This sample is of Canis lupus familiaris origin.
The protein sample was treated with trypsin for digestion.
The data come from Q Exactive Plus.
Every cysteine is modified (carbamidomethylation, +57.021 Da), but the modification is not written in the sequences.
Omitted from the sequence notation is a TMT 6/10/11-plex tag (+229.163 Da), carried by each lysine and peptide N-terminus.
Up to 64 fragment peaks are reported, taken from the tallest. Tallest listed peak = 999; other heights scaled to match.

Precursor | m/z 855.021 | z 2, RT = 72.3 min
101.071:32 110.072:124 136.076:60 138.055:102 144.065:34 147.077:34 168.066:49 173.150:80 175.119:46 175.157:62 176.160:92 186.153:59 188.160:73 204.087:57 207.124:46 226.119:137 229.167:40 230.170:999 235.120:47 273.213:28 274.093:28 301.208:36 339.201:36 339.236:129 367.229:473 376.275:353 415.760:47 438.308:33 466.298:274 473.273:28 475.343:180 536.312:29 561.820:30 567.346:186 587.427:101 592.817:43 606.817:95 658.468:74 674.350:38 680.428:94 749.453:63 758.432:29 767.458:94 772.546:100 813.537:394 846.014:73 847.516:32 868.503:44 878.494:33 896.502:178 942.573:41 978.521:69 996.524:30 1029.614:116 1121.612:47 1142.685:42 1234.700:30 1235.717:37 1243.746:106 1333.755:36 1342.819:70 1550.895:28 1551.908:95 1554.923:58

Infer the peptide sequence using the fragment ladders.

Neutral precursor mass: 1708.027 Da, from m/z 855.021 at charge 2+.

Stepping through the y ions from the C-terminus, beginning from water plus a proton (19.018):
y1 376.275: +357.257 = K(+229.16)
y2 475.343: +99.068 = V
y 813.537: +338.194 = residues left unassigned
y 942.573: +129.036 = E
y 1029.614: +87.041 = S
y 1142.685: +113.071 = L/I
y 1243.746: +101.061 = T
y 1342.819: +99.073 = V
From the end of the y ladder to the whole peptide (MH+): 366.22 = H with the terminal +229.16

b series (read from the N-terminus; start 1.007, a proton):
b1 367.229: +366.222 = H with the terminal +229.16
b2 466.298: +99.069 = V
b3 567.346: +101.048 = T
b4 680.428: +113.082 = L/I
b5 767.458: +87.030 = S
b6 896.502: +129.044 = E
b8 1121.612: +225.110 = possibly P + Q
b9 1234.700: +113.088 = L/I
b10 1333.755: +99.055 = V
Final b -> MH+ less water: 357.27 = K(+229.16)

Partial sequence: HVTLSE[225.110 Da]LVK. Any L could be I.

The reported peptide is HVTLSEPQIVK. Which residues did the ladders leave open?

PQ weighs 225.111, for the gap of 225.110.
The peptide's calculated mass is 1708.029 Da.

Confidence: 99%
Peak annotations: 101.071 = immonium Q | 110.072 = immonium H | 226.119 = int(PQ) | 230.170 = tag ion | 339.201 = int(PQI) | 339.236 = a1 | 367.229 = b1 | 376.275 = y1 | 438.308 = a2 | 466.298 = b2 | 475.343 = y2 | 567.346 = b3 | 680.428 = b4 | 749.453 = b5-18 | 767.458 = b5 | 813.537 = y5 | 846.014 = precursor-18^2 | 868.503 = a6 | 878.494 = b6-18 | 896.502 = b6 | 942.573 = y6 | 1029.614 = y7 | 1121.612 = b8 | 1142.685 = y8 | 1234.700 = b9 | 1243.746 = y9 | 1333.755 = b10 | 1342.819 = y10